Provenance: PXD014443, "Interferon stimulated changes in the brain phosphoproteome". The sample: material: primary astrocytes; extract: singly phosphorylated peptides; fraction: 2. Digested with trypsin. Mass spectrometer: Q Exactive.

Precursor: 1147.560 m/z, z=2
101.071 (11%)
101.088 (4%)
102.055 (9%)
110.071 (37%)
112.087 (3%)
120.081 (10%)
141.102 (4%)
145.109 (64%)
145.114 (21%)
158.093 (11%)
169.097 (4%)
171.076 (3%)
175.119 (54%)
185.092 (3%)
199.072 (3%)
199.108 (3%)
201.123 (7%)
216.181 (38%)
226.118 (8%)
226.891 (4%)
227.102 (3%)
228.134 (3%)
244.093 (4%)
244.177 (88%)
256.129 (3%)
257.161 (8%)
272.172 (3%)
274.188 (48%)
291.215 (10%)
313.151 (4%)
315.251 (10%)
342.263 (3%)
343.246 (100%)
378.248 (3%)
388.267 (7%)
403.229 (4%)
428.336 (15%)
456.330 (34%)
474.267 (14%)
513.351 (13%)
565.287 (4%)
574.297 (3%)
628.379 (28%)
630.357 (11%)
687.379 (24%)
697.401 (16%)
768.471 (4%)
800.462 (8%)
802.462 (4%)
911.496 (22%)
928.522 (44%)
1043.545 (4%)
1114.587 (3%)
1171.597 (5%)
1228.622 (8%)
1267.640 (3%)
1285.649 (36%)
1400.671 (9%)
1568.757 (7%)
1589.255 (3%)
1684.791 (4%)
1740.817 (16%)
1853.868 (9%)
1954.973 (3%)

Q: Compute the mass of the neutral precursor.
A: Evaluating 2 × (m/z − 1.00728) gives 2293.105 Da.

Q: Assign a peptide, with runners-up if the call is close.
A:
- (+144.10)-VVLGDS(+79.97)VDGGGADQLGGVAEVR, 99%

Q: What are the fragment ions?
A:
343.246,b2
244.177,b1
145.109,cleaved tag
175.119,y1
274.188,y2
928.522,y9
216.181,a1
1285.649,y14
456.330,b3
628.379,b5
687.379,y7
911.496,b8-H3PO4
697.401,b6-H3PO4
1740.817,y19-H3PO4
428.336,a3
474.267,y4
513.351,b4
158.093,y1-NH3
101.071,immonium Q
630.357,y6
315.251,a2
102.055,immonium E
1400.671,y15
257.161,y2-NH3
1228.622,y13
800.462,y8
1568.757,y17-H3PO4
1171.597,y12
1043.545,y10
403.229,y3
244.093,internal DQ
1267.640,y14-H2O
1114.587,y11
228.134,internal LGG
112.087,immonium R-NH3

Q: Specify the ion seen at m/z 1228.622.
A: Ion: y13. m/z: 1228.622. Corresponds to the last 13 residues (GGADQLGGVAEVR), charge 1+.

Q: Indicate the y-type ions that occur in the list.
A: y1, y2, y3, y4, y6, y7, y8, y9, y10, y11, y12, y13, y14 and y15.

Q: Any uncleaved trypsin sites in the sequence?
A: No.